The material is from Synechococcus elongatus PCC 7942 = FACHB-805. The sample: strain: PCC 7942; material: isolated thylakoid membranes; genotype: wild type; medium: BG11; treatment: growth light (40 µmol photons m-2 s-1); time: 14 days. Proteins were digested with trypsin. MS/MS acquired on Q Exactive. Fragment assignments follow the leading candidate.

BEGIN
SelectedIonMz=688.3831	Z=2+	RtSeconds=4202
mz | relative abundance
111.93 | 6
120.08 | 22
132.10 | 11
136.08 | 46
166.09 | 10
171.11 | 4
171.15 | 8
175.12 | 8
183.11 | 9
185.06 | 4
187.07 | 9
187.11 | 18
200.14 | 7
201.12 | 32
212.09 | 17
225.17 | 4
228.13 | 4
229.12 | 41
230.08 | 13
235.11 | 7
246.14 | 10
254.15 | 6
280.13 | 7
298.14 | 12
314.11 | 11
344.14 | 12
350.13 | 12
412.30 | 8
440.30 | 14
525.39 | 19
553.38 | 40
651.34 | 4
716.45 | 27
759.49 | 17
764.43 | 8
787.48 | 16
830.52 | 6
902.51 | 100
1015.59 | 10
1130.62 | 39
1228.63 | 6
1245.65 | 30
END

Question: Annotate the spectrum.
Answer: y1 = 132.10 | y2 = 246.14 | b4 = 440.30 | b5 = 553.38 | b6 = 716.45 | b7 = 787.48 | b8 = 902.51 | b9 = 1015.59 | b10 = 1130.62 | y2-H2O = 228.13 | y2-NH3 = 229.12 | y3-NH3 = 344.14 | a4 = 412.30 | a5 = 525.39 | a7 = 759.49 | internal-LG = 171.11 | internal-AD = 187.07 | internal-DN = 230.08 | internal-YA = 235.11 | internal-YAD = 350.13 | Imm-Y = 136.08

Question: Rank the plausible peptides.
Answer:
- RLGLLYADLDNL (prob. 0.99)